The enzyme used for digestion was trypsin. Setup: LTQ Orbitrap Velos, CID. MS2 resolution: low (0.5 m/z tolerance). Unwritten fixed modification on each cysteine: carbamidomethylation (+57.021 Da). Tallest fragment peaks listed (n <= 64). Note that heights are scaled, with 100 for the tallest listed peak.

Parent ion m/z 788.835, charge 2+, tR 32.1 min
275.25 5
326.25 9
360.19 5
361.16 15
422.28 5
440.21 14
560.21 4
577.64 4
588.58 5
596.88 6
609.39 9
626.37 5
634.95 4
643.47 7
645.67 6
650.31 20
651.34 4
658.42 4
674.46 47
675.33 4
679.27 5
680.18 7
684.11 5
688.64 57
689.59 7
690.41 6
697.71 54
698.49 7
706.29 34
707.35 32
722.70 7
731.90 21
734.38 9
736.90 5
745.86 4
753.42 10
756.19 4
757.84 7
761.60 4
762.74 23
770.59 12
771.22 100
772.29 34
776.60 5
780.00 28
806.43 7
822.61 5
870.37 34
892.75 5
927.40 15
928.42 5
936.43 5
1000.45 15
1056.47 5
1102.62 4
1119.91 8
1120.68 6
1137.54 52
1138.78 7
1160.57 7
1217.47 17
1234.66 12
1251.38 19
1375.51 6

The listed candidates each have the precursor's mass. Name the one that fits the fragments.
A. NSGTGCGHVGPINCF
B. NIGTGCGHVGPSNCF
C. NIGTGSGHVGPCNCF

Candidate A. Matched b and y ion counts: 21 for A, 9 for B and 9 for C.

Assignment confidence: 99%
Interpreted peaks:
  326.25 y2
  360.19 b4
  440.21 y3
  560.21 b6-NH3
  609.39 y11²⁺
  650.31 y5
  651.34 y5 isotope
  688.64 y13²⁺
  706.29 b14²⁺
  707.35 y6
  731.90 y14²⁺
  753.42 b8-H2O
  771.22 b8
  772.29 b8 isotope
  780.00 parent-H2O²⁺
  806.43 y7
  870.37 b9
  927.40 b10
  928.42 b10 isotope
  1000.45 y9
  1137.54 b12
  1160.57 y10
  1217.47 y11
  1234.66 b13-NH3
  1375.51 y13